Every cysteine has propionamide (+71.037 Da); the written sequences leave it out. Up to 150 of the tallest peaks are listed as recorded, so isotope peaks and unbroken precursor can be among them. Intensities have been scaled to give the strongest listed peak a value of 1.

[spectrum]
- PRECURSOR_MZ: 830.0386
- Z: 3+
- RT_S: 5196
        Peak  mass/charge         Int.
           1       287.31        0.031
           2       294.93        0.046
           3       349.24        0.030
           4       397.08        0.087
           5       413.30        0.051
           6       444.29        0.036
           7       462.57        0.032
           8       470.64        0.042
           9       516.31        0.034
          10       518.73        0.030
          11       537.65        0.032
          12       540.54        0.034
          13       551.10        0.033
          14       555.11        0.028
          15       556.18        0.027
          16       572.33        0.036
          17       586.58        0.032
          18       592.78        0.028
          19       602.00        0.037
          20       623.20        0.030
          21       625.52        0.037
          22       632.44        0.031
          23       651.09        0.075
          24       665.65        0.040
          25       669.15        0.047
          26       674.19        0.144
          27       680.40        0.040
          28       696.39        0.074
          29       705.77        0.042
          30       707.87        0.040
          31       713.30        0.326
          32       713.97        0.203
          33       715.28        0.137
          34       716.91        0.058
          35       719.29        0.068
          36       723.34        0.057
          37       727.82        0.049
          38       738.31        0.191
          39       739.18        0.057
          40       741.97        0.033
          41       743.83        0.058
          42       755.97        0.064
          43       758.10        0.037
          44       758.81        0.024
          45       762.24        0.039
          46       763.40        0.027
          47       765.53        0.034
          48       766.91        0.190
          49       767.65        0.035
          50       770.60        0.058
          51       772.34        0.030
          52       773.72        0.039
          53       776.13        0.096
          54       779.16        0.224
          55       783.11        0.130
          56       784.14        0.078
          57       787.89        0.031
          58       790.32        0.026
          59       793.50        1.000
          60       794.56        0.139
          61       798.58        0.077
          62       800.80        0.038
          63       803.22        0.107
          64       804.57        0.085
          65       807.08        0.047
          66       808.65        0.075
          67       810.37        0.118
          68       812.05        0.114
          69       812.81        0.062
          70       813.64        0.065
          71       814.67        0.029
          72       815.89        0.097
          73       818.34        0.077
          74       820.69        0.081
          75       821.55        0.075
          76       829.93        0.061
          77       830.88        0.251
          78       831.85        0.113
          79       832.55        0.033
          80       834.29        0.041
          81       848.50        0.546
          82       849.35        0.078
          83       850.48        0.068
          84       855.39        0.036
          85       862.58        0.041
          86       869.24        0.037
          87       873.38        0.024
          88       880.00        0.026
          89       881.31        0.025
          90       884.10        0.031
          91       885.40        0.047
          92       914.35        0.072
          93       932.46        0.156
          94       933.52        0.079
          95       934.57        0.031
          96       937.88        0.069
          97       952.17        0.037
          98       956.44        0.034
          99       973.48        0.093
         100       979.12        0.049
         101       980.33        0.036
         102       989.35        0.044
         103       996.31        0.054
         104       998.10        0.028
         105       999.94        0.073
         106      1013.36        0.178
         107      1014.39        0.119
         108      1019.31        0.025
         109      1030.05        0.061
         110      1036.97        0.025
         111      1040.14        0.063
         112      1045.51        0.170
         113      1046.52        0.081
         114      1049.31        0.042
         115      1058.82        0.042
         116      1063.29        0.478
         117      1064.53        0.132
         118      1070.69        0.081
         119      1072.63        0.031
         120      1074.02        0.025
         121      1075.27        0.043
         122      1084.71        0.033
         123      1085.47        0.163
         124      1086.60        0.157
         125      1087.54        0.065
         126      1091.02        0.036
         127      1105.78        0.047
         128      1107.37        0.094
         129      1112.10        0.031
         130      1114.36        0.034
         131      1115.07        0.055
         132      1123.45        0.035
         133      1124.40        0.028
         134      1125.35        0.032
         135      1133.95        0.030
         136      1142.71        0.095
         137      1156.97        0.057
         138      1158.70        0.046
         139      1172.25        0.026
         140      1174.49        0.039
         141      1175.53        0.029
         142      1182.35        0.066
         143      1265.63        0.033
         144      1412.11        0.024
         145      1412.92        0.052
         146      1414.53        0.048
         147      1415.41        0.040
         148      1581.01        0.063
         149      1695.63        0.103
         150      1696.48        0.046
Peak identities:
793.50: y7+
397.08: y7++
956.44: y8+
1013.36: y9+
713.30: y13++
779.16: y14++
674.19: b6+
803.22: b7+
1063.29: b9+
738.31: b13++
766.91: b14++
1695.63: b15+
848.50: b15++
932.46: b17++
1070.69: b19++ or y19++
794.56: y7+ M+1
1014.39: y9+ M+1
1696.48: b15+ M+1
Peptide matches:
* EMSGRLEEMPGEEGYPAYLSSR (confidence 99%)
Modifications: none
Molecular formula: C105H162N28O38S2
Calculated monoisotopic mass: 2487.1046 Da
Cleavages seen: 8 of 21
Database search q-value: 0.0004
Protein: V-type ATP synthase alpha chain (atpA, A0A4P9CF48)
Position in protein: 341-362
Taxon: Eubacterium maltosivorans

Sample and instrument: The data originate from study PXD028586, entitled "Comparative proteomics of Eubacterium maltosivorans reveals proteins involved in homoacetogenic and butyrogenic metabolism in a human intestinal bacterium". The material is from Eubacterium maltosivorans. Recorded for this sample: material: cells; time: late exponential phase. The sample was digested using trypsin. Instrument used: LTQ Orbitrap. Fragmentation used: CID. Fragment tolerance: 0.5 m/z.